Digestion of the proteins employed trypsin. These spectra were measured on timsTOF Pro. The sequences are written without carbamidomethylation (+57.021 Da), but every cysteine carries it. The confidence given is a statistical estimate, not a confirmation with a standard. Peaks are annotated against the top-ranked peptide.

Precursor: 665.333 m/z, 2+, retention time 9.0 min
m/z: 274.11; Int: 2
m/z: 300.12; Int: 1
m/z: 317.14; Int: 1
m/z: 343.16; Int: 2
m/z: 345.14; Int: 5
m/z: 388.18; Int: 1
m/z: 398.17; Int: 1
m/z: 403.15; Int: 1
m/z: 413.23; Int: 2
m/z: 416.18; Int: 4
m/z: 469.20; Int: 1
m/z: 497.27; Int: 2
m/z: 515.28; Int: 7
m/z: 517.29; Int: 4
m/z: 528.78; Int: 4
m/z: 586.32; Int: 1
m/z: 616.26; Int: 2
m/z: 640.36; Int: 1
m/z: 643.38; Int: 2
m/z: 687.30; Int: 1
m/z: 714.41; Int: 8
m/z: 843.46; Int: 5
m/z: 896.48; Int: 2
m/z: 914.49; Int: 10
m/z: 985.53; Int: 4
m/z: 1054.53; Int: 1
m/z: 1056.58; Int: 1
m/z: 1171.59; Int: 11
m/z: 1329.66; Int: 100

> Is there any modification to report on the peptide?
No, none.

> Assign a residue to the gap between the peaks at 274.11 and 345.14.
The step is 71.03; alanine (A) has residue mass 71.04 and matches it.

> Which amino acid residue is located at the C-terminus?
Lysine [K].

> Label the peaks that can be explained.
mz,ion
515.28,y5
643.38,y6 +K
714.41,y7 +A
843.46,y8 +E
914.49,y9 +A
985.53,y10 +A
1056.58,y11 +A
528.78,y11 2+
1171.59,y12 +D
274.11,b3 +SAD
345.14,b4 +A
416.18,b5 +A
616.26,b7 +AE
687.30,b8 +A
1054.53,b12
497.27,y5-H2O
413.23,y8-H2O 2+
896.48,y9-H2O
398.17,b5-H2O
469.20,b6-H2O
388.18,a5
1329.66,parent
343.16,int AAAE

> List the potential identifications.
SADAAAEAKPAAEK, very strong, 99%

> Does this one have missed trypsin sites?
It has none.